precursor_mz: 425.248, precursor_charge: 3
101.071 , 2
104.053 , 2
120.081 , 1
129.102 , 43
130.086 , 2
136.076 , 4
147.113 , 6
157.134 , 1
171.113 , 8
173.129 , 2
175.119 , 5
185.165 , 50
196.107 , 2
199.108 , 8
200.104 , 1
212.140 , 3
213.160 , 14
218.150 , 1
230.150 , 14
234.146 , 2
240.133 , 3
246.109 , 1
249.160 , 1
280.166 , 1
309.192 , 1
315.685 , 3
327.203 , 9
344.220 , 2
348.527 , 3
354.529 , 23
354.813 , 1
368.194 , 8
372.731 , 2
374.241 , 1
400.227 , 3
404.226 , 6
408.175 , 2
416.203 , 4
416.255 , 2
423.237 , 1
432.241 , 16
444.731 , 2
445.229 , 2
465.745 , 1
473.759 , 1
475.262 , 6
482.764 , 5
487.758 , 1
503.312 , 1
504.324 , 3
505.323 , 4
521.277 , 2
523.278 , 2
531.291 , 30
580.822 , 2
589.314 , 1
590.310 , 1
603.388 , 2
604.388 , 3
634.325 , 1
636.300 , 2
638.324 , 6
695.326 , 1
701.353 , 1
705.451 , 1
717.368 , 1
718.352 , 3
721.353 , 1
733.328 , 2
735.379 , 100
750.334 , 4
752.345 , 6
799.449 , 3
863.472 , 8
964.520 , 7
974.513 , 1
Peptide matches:
  IVPTKPYATQR (very strong)
Mods: none
Elemental formula: C58H96N16O16
Explained intensity: 71%
Neutral mass: 1272.722 Da
Order taken from the database: T9-Q10
Peaks accounted for:
imm. Q 101.071
imm. Y 136.076
internal PT-CO 171.113
y(1) 175.119
a(2) 185.165
internal PT 199.108
internal TK-H2O 212.140
b(2) 213.160
internal TK 230.150
internal PTK-H2O 309.192
internal PTK 327.203
y(9)³⁺ 354.529
y(6)²⁺ 368.194
y(3) 404.226
y(7)-H2O²⁺ 423.237
y(7)²⁺ 432.241
y(8)-H2O²⁺ 473.759
y(4) 475.262
y(8)²⁺ 482.764
y(9)²⁺ 531.291
y(10)²⁺ 580.822
y(5) 638.324
y(6)-H2O 717.368
y(6)-NH3 718.352
y(6) 735.379
y(7) 863.472
y(8) 964.520

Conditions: The study's record names Cellulophaga lytica and Pseudosulfitobacter pseudonitzschiae. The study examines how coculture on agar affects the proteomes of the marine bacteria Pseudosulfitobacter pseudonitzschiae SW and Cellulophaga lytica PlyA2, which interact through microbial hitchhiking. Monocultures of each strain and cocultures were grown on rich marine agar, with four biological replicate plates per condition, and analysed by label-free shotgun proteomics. Proteolysis was carried out with trypsin. Run on Orbitrap Exploris 480, fragmented with HCD.